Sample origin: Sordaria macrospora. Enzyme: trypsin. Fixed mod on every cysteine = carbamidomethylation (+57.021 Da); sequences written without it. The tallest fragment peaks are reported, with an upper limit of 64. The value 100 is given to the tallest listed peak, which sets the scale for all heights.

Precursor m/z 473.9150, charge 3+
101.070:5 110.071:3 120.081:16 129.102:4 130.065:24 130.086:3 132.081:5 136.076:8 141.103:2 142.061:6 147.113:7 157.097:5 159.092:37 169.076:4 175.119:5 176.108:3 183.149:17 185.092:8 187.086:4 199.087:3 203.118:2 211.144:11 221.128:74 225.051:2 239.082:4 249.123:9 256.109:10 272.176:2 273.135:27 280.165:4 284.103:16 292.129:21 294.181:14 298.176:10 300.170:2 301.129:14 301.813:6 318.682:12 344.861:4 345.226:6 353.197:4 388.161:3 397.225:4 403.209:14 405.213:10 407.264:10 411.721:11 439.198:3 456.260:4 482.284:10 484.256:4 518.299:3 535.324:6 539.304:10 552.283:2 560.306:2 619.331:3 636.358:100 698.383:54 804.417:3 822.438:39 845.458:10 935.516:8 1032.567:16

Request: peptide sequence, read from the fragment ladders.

The 3+ precursor ion, m/z 473.9150, has neutral mass 1418.723 Da.

y-ion series, C-terminus onward, starting at 19.018 (water plus a proton):
y1 175.119: +156.101 = R
y3 345.226: +170.107 = a gap consistent with A + V, or G + L/I
y4 482.284: +137.058 = H
y5 539.304: +57.020 = G
y6 636.358: +97.054 = P
y7 822.438: +186.080 = W
y8 935.516: +113.078 = L/I
y9 1032.567: +97.051 = P
Last y -> MH+ (whole peptide): 387.16 = an unassigned stretch

b series, read from the N-terminus, starting from a proton (1.007):
b2 301.129: +300.122 = a gap consistent with H + Y, or N + W
b3 388.161: +87.032 = S

Combined: (300.122 Da)SPLWPGH(170.107 Da)R. These steps give only the mass of each gap. Read L as L or I.

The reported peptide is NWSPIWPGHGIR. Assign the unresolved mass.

- NW: calculated 300.122, observed 300.122
- GI: calculated 170.106, observed 170.107
The peptide's calculated mass is 1418.721 Da.

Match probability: 0.99
Fragment ions: 110.071 imm H, 157.097 internal SP-CO, 159.092 imm W, 175.119 y1, 183.149 internal PI-CO, 185.092 internal SP, 211.144 internal PI, 272.176 internal IW-CO, 273.135 a2, 280.165 internal SPI-H2O, 284.103 b2-NH3, 298.176 internal SPI, 300.170 internal IW, 301.129 b2, 318.682 y6²⁺, 344.861 y9³⁺, 345.226 y3, 388.161 b3, 397.225 internal PIW, 403.209 y7-NH3²⁺, 411.721 y7²⁺, 482.284 y4, 484.256 internal WSPI, 539.304 y5, 560.306 y10²⁺, 619.331 y6-NH3, 636.358 y6, 822.438 y7, 935.516 y8, 1032.567 y9
Probably co-isolated: TFYQIFK [z=2] - 147.113 y1, 249.123 b2, 294.181 y2, 407.264 y3, 535.324 y4, 698.383 y5, 845.458 y6